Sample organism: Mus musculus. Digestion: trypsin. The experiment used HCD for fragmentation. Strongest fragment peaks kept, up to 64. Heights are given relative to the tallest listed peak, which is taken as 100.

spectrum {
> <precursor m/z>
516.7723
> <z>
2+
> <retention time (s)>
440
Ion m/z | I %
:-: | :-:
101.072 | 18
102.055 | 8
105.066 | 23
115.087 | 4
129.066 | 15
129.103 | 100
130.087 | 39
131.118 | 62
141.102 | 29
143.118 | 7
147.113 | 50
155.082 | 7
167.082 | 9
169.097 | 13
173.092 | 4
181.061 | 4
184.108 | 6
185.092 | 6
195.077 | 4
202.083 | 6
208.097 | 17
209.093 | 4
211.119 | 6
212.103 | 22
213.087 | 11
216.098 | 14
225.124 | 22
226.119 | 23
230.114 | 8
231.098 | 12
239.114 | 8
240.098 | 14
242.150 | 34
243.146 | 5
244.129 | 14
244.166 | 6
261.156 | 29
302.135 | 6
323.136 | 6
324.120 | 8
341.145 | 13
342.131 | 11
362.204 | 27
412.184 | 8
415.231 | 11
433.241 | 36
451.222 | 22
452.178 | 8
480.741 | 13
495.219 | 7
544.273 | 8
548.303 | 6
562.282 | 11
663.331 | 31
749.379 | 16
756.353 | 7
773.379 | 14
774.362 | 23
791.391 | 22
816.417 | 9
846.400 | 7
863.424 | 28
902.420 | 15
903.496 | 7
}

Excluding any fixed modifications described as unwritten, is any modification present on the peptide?
No, none.

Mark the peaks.
m/z 147.113: y1 +K
m/z 261.156: y2 +N
m/z 362.204: y3 +T
m/z 433.241: y4 +A
m/z 562.282: y5 +E
m/z 663.331: y6 +T
m/z 791.391: y7 +Q
m/z 242.150: b2 +IQ
m/z 129.103: y1-18
m/z 130.087: y1-17
m/z 243.146: y2-18
m/z 244.129: y2-17
m/z 415.231: y4-18
m/z 544.273: y5-18
m/z 773.379: y7-18
m/z 774.362: y7-17
m/z 902.420: y8-17
m/z 451.222: y8-18^2
m/z 225.124: b2-17
m/z 302.135: internal TEA
m/z 101.072: immonium Q
m/z 102.055: immonium E

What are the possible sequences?
1. IQQTEATNK | 99%

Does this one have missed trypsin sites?
No site was missed.

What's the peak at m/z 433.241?
m/z 433.241 is identified as y4, representing the last 4 residues (ATNK), charge 1+.

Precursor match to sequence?
Against the calculated m/z of 516.7696, the error is +5.1 ppm.

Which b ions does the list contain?
b2.